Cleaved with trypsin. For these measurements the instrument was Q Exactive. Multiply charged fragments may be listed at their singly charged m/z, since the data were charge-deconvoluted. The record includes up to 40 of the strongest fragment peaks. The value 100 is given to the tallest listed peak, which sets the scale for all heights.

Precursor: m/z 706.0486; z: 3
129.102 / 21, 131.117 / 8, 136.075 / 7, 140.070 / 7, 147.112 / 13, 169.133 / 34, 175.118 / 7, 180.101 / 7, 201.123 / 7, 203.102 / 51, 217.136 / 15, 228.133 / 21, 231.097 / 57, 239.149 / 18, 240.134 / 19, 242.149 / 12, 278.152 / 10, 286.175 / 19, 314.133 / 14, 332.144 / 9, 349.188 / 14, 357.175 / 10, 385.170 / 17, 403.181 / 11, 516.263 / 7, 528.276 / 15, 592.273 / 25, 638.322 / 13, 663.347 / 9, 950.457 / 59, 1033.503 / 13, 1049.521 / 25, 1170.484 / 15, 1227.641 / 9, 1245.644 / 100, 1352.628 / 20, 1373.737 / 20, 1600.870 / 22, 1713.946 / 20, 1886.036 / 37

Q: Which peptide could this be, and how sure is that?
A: {"TETALVQKPVVGTESNIAMK": "99%"}

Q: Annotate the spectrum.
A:
147.112	y1
278.152	y2
349.188	y3
663.347	y6
950.457	y9
1049.521	y10
1245.644	y12
1373.737	y13
1600.870	y15
1713.946	y16
1886.036	y18
231.097	b2
332.144	b3
403.181	b4
516.263	b5
129.102	y1-H2O
1227.641	y12-H2O
314.133	b3-H2O
385.170	b4-H2O
203.102	a2
228.133	int. VQ
286.175	int. TAL

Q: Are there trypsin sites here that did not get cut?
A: No, none.

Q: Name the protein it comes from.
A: Uncharacterized aarF domain-containing protein kinase At1g71810, chloroplastic (At1g71810, Q94BU1), residues 525 to 544 (not unique: other genes encoding it, 3).

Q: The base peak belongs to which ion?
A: The signal at m/z 1245.644 corresponds to y12, namely the last 12 residues (PVVGTESNIAMK), charge 1+.